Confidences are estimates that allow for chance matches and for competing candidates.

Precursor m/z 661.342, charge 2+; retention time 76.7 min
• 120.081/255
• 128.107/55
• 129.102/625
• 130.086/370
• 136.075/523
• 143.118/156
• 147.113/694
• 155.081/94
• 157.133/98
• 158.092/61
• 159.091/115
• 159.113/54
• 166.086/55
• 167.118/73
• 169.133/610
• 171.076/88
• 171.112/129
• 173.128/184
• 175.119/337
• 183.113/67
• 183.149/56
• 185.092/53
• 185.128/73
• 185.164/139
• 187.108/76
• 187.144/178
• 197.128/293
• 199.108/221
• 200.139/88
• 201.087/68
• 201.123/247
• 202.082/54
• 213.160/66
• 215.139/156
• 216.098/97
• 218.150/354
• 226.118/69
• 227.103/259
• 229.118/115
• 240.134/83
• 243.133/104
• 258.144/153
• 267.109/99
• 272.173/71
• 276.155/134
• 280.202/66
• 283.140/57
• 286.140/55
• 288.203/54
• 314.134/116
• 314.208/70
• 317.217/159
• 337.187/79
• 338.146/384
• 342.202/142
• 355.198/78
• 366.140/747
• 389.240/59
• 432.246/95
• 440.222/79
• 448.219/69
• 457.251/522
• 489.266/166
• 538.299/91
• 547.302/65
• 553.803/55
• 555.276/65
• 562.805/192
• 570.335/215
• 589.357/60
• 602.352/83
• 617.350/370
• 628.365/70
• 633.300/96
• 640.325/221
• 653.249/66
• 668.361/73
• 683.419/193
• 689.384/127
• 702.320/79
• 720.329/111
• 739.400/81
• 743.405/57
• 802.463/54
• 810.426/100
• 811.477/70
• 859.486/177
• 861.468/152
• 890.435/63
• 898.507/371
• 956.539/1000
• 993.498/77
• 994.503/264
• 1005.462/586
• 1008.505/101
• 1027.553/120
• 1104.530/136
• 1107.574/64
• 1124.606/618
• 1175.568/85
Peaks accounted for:
y1 +K 147.113
y2 +A 218.150
y3 +V 317.217
y4 +D 432.246
y5 +G 489.266
y6 +I 602.352
y7 +S 689.384
y8 +L 802.463
y9 +G 859.486
y10 +P 956.539
y11²⁺ +H 547.302
b3 +[Acetyl]-GEH 366.140
b6 +PGL 633.300
b7 +S 720.329
b9 +IG 890.435
b10 +D 1005.462
b11 +V 1104.530
b12 +A 1175.568
y1-H2O 129.102
y1-NH3 130.086
y2-H2O 200.139
y2-NH3 201.123
y11-H2O²⁺ 538.299
b7-H2O 702.320
a2 201.087
a3 338.146
int(GLS-H2O) 240.134
int(GLS) 258.144
int(IGD) 286.140
int(LSI) 314.208
int(PGLS) 355.198
Putative peptide: [Acetyl]-GEHPGLSIGDVAK (85%)
Explained intensity: 41%
Backbone bonds with an ion: 11 of 12
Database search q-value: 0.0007
Observed mass: 1320.669 Da
Order taken from the database: G1-E2

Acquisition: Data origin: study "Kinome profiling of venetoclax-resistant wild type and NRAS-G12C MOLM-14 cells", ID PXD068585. Species sampled: Homo sapiens. The sample: strain: MOLM-14; material: cells; genotype: NRAS G12C; extract: multiplexed kinase inhibitor bead enrichment. Digestion: trypsin. How were the spectra acquired? On Q Exactive HF, using HCD.